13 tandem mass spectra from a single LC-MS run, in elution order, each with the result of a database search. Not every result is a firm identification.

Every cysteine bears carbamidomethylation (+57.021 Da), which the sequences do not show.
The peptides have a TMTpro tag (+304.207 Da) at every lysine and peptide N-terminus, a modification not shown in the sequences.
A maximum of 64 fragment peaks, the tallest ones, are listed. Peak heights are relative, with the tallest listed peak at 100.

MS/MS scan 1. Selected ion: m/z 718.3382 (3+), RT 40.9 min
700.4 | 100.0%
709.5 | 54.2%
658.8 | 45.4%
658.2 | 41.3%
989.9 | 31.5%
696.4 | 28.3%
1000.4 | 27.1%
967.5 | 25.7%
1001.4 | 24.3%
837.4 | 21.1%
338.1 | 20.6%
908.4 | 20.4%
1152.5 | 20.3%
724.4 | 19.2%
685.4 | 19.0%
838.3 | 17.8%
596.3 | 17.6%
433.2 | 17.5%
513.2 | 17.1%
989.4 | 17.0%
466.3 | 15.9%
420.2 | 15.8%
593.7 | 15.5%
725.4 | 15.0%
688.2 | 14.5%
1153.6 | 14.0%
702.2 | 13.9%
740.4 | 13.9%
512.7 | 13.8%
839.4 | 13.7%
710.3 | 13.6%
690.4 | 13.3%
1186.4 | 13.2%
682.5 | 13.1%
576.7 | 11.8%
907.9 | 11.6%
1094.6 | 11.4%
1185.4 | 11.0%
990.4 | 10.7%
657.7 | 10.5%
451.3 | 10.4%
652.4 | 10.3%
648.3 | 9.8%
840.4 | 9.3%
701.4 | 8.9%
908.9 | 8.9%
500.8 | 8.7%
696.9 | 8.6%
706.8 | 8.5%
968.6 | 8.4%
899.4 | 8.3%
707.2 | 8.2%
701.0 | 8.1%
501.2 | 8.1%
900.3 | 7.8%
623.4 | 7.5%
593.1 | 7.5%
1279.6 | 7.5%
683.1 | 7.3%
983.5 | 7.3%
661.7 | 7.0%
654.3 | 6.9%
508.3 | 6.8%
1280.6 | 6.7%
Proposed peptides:
- QYQDQGQYQDQQYR selected as M+1, 98%
Organism: Streptomyces formicae
What each peak is: 709.5 y5+ | 658.8 b8++ | 989.9 b13++ | 696.4 a3+ | 1000.4 y7+ | 967.5 b5+ | 837.4 y6+ | 338.1 y2+ | 908.4 b12++ | 1152.5 b7+ | 724.4 b3+ | 596.3 b2+ | 433.2 b1+ | 466.3 y3+ | 1153.6 b7+ M+1 | 710.3 y5+ M+1 | 576.7 b7++ | 1185.4 y9+ | 500.8 y7++ | 968.6 b5+ M+1 | 593.1 y9++ | 983.5 y7-NH3+

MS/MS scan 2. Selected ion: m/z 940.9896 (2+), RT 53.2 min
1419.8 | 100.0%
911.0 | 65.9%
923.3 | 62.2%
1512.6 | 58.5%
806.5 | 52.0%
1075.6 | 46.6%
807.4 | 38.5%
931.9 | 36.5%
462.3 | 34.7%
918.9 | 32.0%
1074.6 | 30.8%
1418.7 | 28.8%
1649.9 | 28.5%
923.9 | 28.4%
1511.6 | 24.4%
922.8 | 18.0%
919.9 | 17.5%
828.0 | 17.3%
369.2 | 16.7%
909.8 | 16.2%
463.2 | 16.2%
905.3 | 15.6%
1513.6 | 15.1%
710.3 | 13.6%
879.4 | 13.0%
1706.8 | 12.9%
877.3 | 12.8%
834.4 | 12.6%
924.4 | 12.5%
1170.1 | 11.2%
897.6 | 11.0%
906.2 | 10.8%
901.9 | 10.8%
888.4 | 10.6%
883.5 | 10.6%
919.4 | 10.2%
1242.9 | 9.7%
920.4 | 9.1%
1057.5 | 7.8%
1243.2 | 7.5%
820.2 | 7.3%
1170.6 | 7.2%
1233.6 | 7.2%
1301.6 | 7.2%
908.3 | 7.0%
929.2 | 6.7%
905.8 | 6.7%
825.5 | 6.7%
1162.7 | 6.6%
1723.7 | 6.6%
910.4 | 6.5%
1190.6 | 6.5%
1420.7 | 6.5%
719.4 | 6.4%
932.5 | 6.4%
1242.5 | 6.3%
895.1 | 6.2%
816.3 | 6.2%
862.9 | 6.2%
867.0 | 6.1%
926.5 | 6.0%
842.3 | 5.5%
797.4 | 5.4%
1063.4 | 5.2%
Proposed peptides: no confident match

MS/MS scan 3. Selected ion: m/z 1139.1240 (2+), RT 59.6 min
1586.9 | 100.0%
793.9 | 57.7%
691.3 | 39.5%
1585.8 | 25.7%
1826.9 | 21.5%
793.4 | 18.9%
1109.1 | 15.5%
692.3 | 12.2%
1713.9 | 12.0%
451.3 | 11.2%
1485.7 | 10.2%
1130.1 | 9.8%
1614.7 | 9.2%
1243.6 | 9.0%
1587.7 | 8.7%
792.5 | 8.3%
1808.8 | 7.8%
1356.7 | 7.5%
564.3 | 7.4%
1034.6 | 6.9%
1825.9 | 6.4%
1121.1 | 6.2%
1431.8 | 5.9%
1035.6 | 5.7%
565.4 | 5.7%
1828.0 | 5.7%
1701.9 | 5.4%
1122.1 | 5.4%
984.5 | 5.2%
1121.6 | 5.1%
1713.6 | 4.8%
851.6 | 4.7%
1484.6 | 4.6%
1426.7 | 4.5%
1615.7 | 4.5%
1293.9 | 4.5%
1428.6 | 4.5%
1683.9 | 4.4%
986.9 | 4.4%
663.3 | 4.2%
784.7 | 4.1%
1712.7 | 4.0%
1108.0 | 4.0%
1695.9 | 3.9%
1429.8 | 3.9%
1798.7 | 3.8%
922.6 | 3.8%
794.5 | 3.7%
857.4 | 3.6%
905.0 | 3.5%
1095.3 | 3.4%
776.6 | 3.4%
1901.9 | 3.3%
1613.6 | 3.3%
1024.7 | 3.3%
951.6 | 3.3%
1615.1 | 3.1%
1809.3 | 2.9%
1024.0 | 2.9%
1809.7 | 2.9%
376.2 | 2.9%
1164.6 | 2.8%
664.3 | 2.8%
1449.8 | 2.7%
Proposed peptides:
- AAEDHREEIEEVLK selected as M+1, 99%
Organism: Streptomyces formicae
What each peak is: 793.9 y10++ | 691.3 b4+ | 1585.8 y10+ | 692.3 b4+ M+1 | 451.3 y1+ | 792.5 y4+ | 1808.8 b13-NH3+ | 564.3 y2+ | 1034.6 y6+ | 1825.9 b13+ | 1431.8 y9-NH3+ | 1035.6 y6+ M+1 | 984.5 b6+ | 1713.6 b12+ M+1 | 1484.6 b10+ | 1683.9 y11-NH3+ | 1712.7 b12+ | 1695.9 b12-NH3+ | 1613.6 b11+ | 376.2 b1+

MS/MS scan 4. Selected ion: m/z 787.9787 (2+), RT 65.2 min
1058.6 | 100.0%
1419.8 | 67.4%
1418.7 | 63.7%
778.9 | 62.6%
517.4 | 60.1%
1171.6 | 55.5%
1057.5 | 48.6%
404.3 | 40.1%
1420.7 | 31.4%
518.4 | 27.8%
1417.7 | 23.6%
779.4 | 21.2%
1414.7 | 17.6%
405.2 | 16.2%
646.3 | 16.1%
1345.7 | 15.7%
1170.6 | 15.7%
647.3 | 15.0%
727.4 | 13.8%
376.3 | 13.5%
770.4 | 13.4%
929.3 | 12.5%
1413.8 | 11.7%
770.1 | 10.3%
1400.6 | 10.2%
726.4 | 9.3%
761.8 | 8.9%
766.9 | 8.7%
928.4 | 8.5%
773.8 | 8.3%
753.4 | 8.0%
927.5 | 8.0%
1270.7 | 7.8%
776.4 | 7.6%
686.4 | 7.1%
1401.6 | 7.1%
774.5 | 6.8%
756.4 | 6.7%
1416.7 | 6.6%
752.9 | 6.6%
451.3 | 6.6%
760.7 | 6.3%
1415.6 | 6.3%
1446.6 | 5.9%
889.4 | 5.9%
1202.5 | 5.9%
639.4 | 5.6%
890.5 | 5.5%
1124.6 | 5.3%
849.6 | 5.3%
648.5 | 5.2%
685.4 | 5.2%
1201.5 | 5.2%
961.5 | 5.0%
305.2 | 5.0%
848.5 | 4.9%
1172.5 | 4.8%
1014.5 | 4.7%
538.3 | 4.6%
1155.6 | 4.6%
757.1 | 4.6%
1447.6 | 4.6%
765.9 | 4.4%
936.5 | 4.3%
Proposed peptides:
- VLPAYSTSK selected as M+1, 99%
Organism: Streptomyces formicae
What each peak is: 778.9 prec-H2O++ | 517.4 b2+ | 1057.5 y7+ | 404.3 b1+ | 518.4 b2+ M+1 | 779.4 prec-NH3++ | 1170.6 y8+ | 376.3 a1+ | 726.4 y4+ | 451.3 y1+ | 889.4 y5+ | 639.4 y3+ | 685.4 b4+ | 848.5 b5+ | 538.3 y2+

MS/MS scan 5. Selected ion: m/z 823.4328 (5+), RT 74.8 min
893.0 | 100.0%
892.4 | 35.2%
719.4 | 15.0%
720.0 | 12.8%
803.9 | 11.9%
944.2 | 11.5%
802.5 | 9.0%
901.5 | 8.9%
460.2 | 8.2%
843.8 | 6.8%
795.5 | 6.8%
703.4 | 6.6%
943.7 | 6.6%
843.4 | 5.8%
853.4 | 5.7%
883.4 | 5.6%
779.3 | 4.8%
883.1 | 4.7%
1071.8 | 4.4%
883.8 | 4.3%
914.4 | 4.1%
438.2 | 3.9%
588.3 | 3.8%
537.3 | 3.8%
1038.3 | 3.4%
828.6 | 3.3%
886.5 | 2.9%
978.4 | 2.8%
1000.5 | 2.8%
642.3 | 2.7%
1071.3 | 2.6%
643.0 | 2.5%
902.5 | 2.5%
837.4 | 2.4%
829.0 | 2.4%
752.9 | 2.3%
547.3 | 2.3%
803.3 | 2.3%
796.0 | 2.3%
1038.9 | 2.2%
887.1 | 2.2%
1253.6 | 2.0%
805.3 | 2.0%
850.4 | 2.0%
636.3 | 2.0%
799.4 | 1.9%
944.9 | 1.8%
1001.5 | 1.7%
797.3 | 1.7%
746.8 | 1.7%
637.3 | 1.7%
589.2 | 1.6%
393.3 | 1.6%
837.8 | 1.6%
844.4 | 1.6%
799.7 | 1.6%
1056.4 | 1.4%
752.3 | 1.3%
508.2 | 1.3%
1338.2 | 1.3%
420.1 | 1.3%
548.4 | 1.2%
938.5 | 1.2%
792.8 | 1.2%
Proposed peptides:
- SKPGDPALVLTNGHCVESGFPGPGEVVVDQPSTR selected as M+1, 85%
- SKPGDPALVLTN[Deamidated]GHCVESGFPGPGEVVVDQPSTR, 5%
Organism: Streptomyces formicae
What each peak is, assuming the first: 893.0 b20+++ | 719.4 y14++ | 944.2 b22+++ | 802.5 y7+ | 901.5 y8+ | 460.2 y4+ | 703.4 y6+ | 588.3 y5+ | 1000.5 y9+ | 642.3 y12++ | 902.5 y8+ M+1 | 547.3 b5++ | 803.3 y7+ M+1 | 1001.5 y9+ M+1 | 589.2 y5+ M+1

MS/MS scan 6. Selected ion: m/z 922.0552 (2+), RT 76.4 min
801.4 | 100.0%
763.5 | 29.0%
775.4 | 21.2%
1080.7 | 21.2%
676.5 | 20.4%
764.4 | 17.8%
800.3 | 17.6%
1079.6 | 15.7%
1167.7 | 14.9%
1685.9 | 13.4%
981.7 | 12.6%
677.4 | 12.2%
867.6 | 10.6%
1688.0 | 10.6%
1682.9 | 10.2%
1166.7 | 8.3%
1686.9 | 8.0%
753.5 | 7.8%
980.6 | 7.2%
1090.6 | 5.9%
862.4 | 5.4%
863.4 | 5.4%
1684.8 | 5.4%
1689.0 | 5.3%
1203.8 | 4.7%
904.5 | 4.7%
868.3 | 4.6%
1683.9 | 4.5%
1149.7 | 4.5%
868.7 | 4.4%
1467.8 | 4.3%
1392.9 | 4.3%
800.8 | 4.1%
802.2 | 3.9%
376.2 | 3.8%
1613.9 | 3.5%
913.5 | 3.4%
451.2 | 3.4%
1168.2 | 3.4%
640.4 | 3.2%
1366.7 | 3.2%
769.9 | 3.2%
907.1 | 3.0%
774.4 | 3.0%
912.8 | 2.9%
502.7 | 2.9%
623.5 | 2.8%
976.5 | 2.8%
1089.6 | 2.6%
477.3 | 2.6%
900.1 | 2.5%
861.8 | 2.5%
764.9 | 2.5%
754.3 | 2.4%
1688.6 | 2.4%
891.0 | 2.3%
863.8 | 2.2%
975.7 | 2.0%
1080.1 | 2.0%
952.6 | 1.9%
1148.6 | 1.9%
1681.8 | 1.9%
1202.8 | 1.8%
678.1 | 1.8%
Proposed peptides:
- ATYLNLVSPQK selected as M+1, 80%
- ATYLNLVSPQ[Deamidated]K, 15%
Organism: Streptomyces formicae
What each peak is, assuming the first: 763.5 y4+ | 676.5 y3+ | 764.4 y4+ M+1 | 1079.6 b7+ | 867.6 b5+ | 1166.7 b8+ | 753.5 b4+ | 980.6 b6+ | 862.4 y5+ | 1149.7 b8-NH3+ | 376.2 b1+ | 451.2 y1+ | 640.4 b3+ | 912.8 prec-H2O++ | 1089.6 y7+ | 477.3 b2+ | 754.3 b4+ M+1 | 975.7 y6+ | 952.6 a6+ | 1148.6 b8-H2O+ | 1202.8 y8+

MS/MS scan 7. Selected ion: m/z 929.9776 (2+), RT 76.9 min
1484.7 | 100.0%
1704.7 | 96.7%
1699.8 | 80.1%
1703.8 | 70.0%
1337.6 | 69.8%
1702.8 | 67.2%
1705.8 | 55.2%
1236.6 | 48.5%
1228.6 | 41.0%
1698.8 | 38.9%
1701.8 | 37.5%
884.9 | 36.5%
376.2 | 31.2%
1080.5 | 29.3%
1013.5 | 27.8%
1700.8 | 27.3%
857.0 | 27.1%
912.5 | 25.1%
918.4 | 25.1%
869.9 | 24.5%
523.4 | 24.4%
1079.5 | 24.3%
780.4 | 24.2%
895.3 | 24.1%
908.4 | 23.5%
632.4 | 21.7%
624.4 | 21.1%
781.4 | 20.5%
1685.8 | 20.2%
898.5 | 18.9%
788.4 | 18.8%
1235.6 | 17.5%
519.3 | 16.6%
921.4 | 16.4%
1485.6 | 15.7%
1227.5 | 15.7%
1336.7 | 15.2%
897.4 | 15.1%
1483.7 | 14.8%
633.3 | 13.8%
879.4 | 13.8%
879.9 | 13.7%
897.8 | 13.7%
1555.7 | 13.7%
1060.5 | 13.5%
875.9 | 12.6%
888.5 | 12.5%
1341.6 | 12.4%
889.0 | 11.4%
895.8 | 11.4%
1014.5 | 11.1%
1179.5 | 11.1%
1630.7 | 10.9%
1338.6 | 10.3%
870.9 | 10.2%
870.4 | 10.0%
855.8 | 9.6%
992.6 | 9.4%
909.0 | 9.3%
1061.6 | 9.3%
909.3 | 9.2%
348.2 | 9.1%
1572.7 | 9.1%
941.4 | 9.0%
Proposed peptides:
- AFTGVCTGELCALR, 85%
Specificity: one end was not made by the enzyme
What each peak is: 376.2 b1+ | 1080.5 b8-H2O+ | 912.5 a6+ | 523.4 b2+ | 1079.5 y9+ | 780.4 b5+ | 632.4 y5+ | 624.4 b3+ | 1235.6 y11+ | 519.3 y4+ | 1227.5 b9+ | 1336.7 y12+ | 1483.7 y13+ | 348.2 a1+

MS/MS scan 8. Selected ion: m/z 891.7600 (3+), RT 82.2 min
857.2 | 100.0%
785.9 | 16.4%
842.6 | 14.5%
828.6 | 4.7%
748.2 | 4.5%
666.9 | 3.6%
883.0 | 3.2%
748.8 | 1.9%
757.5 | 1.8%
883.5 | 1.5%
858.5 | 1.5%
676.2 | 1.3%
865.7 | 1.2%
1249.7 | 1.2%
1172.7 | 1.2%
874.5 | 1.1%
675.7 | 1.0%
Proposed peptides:
- TERGEELMAEEVFDGFDHTR selected as M+1, 60%
What each peak is: none made

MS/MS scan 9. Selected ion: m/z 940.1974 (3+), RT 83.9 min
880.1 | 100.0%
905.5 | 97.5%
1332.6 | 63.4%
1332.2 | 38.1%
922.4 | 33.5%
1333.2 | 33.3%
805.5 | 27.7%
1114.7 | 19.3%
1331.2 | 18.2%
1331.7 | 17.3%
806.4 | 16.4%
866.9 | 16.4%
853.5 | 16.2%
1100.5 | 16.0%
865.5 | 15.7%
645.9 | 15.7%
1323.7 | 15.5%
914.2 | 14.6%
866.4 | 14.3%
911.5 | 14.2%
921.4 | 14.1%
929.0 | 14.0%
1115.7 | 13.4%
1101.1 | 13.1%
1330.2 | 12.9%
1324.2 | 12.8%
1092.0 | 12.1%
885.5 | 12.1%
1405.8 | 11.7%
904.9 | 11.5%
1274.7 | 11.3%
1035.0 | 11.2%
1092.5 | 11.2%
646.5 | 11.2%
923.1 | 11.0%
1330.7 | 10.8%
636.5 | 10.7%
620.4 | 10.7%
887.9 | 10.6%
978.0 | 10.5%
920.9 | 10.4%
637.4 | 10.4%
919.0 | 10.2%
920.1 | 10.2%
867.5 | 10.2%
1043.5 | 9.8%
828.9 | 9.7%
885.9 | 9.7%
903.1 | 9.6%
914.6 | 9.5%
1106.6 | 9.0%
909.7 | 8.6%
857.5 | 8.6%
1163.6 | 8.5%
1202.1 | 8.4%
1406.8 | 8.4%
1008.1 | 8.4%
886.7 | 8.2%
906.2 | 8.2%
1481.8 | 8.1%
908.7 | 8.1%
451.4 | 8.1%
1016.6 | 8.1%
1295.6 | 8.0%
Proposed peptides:
- TVN[Deamidated]GQPLVWLDNAATTQKPR, 35%
What each peak is: 805.5 b5+ | 1114.7 b8+ | 806.4 b5+ M+1 | 853.5 y12++ | 1100.5 y17++ | 645.9 y9++ | 1115.7 b8+ M+1 | 885.5 b6-NH3+ | 1405.8 y10+ | 620.4 b3+ | 857.5 b13++ | 1406.8 y10+ M+1 | 1008.1 y15++ | 1016.6 y6-H2O+

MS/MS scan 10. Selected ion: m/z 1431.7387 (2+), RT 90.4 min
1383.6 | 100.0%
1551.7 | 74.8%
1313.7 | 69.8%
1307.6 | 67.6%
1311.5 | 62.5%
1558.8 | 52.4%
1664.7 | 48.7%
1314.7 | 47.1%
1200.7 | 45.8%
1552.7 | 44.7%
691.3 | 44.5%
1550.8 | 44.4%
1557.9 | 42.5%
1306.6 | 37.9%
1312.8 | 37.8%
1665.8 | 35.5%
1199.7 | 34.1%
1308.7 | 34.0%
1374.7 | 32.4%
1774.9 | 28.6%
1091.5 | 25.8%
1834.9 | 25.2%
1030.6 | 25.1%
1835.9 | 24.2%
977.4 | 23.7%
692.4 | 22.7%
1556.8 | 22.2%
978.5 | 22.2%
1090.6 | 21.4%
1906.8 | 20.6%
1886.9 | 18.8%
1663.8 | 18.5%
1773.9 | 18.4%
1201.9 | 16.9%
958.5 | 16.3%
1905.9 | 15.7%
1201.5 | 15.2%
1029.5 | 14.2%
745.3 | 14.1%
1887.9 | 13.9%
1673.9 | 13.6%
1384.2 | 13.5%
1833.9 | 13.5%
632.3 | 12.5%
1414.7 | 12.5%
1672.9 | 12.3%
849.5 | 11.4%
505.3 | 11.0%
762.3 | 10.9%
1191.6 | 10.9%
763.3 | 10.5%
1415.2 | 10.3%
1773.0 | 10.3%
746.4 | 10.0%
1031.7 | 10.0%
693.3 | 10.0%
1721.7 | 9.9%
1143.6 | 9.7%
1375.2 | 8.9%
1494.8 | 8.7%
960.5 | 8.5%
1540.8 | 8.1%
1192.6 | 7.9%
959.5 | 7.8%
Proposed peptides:
- EAADASQLTDEDIGLANVILTN[Deamidated]GAR, 90%
Organism: Streptomyces formicae
What each peak is: 691.3 b4+ | 1550.8 b12+ | 1306.6 b10+ | 1312.8 y13+ | 1199.7 y12+ | 977.4 b7+ | 692.4 b4+ M+1 | 1556.8 y15+ | 1090.6 b8+ | 1886.9 b16-H2O+ | 1663.8 b13+ | 958.5 y9+ | 1029.5 y10+ | 745.3 y7+ | 1833.9 b15+ | 632.3 y6+ | 849.5 b6+ | 505.3 b2+ | 762.3 b5+ | 1191.6 b9+ | 1773.0 y17+ | 960.5 b7-NH3+ | 1192.6 b9+ M+1

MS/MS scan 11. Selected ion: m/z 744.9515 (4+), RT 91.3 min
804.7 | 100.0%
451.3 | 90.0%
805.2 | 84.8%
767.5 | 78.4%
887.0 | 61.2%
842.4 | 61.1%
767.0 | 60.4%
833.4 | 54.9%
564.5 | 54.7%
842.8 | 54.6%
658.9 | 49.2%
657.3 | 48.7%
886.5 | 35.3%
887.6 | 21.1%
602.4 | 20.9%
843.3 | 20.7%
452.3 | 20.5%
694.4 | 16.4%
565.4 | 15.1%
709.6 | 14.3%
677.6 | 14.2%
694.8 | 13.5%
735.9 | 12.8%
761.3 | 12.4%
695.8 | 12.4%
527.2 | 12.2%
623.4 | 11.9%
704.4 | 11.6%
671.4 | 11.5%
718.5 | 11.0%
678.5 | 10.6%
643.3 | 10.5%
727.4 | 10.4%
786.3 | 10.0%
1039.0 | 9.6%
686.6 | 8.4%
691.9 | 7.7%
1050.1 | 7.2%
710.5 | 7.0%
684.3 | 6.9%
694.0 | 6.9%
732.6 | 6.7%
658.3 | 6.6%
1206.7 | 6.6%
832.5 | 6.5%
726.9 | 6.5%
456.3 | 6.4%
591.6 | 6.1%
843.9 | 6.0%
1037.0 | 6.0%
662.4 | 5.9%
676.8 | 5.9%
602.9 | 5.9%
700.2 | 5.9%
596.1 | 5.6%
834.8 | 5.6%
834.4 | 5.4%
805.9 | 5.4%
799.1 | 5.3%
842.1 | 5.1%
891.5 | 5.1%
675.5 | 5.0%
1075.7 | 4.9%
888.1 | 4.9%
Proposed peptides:
- KFPASVVLTGYPGTAEALIK selected as M+2, 65%
What each peak is: 451.3 y1+ | 805.2 b10++ | 887.0 b11++ | 564.5 y2+ | 602.4 y9++ | 452.3 y1+ M+1 | 565.4 y2+ M+1 | 709.6 a1+ | 677.6 y3+ | 527.2 b4++

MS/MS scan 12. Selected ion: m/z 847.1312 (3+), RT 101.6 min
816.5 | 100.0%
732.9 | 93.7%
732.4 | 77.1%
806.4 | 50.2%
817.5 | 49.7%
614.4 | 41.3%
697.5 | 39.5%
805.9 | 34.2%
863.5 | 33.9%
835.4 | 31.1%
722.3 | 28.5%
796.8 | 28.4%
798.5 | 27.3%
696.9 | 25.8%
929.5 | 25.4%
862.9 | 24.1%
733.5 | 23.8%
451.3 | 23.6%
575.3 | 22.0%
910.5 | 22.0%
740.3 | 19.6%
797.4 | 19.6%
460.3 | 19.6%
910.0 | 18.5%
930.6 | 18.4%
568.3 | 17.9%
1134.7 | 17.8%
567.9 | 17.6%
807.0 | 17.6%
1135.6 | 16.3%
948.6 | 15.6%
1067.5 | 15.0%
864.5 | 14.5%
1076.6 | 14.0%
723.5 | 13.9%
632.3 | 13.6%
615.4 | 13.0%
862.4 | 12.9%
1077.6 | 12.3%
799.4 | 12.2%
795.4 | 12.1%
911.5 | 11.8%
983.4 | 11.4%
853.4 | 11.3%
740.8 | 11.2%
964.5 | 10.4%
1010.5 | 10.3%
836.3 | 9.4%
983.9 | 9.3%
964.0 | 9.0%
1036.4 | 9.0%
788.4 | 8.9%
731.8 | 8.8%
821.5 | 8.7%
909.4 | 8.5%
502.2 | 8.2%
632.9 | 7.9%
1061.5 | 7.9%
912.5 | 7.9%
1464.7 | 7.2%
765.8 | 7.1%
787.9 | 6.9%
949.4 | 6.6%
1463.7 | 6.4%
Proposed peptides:
- ATSSLVTGIEEAFIN[Deamidated]SYK, 85%
Organism: Streptomyces formicae
What each peak is: 816.5 y4+ | 732.4 b12++ | 817.5 y4+ M+1 | 614.4 y2+ | 805.9 b13++ | 863.5 b6+ | 696.9 b11++ | 929.5 y5+ | 451.3 y1+ | 930.6 y5+ M+1 | 1134.7 b9+ | 567.9 b9++ | 864.5 b6+ M+1 | 1076.6 y6+ | 632.3 b10++ | 615.4 y2+ M+1 | 862.4 b14++ | 964.5 b7+ | 964.0 b16++ | 788.4 y11++ | 1464.7 b12+ M+1 | 1463.7 b12+

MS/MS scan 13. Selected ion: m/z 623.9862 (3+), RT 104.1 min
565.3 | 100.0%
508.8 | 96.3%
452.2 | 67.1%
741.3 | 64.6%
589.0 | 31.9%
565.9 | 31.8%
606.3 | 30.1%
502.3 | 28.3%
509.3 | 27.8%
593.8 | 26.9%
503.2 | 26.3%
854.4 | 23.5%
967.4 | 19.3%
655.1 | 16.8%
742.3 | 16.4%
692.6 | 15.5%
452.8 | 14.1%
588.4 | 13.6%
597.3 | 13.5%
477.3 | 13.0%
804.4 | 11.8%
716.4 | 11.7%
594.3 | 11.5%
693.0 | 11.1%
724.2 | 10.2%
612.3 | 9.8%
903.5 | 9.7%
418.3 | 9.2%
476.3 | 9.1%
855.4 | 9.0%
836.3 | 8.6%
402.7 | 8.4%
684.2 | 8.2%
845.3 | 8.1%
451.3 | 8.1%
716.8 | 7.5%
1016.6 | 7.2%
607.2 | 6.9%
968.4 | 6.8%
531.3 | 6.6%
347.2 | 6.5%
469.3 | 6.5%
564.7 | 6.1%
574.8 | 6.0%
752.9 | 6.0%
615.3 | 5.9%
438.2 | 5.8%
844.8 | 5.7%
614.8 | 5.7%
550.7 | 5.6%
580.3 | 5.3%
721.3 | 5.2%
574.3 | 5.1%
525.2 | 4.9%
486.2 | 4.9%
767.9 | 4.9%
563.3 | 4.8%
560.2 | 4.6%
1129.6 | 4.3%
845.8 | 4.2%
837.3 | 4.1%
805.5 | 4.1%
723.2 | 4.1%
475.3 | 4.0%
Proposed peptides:
- WAGANVLLGSWDNY, 90%
Organism: Streptomyces formicae
Specificity: one end was not made by the enzyme
What each peak is: 565.3 b8++ | 508.8 b7++ | 452.2 b6++ | 741.3 y6+ | 593.8 b9++ | 854.4 y7+ | 967.4 y8+ | 742.3 y6+ M+1 | 597.3 y4+ | 804.4 b5+ | 724.2 y6-NH3+ | 903.5 b6+ | 855.4 y7+ M+1 | 684.2 y5+ | 845.3 b13++ | 1016.6 b7+ | 968.4 y8+ M+1 | 1129.6 b8+ | 805.5 b5+ M+1 | 723.2 y6-H2O+

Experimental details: The biological material was derived from Streptomyces formicae. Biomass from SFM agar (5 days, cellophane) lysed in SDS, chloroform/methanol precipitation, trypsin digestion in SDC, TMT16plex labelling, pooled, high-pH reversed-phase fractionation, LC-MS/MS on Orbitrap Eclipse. The sample: material: whole-cell biomass; medium: SFM agar; time: 5 days growth. enzyme=trypsin. Instrument: Orbitrap Eclipse; fragmentation: CID. Fragment m/z values are accurate only to about 0.5.